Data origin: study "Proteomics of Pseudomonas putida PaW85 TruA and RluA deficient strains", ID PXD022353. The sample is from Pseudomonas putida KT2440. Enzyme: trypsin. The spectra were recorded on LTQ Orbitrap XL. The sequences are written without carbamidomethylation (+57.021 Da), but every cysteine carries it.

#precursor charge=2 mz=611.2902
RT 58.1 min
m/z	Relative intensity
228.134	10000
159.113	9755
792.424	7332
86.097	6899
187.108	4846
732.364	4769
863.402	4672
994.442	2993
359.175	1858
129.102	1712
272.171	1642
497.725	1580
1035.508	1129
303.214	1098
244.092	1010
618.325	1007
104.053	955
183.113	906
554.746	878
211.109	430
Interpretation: LNMMNAEDRK - 99%
Chemical formula: C48H84N16O17S2; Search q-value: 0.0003; Organism: Pseudomonas putida; Residues whose order the peaks leave open: A6-D8, R9-K10
Peaks accounted for: 228.134 = b2+ | 86.097 = immonium L/I | 732.364 = y6+ | 863.402 = y7+ | 994.442 = y8+ | 359.175 = b3+ | 129.102 = y1-H2O+ | 497.725 = y8++ | 303.214 = y2+ | 618.325 = y5+ | 104.053 = immonium M | 554.746 = y9++ | 211.109 = b2-NH3+